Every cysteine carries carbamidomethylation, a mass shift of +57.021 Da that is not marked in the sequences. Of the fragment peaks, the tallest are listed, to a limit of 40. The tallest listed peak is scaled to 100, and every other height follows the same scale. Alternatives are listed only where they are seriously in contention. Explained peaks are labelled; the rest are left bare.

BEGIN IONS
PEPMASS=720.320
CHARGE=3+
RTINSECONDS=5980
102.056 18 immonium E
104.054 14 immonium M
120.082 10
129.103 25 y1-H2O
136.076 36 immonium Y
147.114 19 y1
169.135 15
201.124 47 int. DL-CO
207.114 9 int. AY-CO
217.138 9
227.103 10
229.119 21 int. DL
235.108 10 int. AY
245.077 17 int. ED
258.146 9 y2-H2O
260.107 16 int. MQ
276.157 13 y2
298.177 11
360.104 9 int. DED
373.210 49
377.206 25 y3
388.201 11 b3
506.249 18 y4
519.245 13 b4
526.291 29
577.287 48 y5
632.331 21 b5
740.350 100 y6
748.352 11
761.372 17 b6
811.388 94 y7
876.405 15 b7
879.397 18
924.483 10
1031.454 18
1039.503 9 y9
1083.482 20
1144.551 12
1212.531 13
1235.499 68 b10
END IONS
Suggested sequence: KMQMLEDEDDLAYAETEK, probable
Mods: none
Elemental formula: C90H143N21O36S2
Bond coverage: 14 of 17
Organism: Homo sapiens
Neutral mass: 2157.938 Da
Order taken from the database: K1-Q3, E8-D9
Probably co-isolated: PVTVEPM(ox)DQLDDEEGLPEK [z=3] - b3 298.177, y3 373.210, b5 526.291, y9 1031.454, y10 1144.551

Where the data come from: The sample was taken from Homo sapiens. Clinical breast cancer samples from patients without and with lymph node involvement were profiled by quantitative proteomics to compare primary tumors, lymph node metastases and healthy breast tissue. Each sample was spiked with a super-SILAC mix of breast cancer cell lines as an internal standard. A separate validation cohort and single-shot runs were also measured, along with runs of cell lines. Experimental condition: strain: HMEC; material: cell line. Fragmentation = HCD.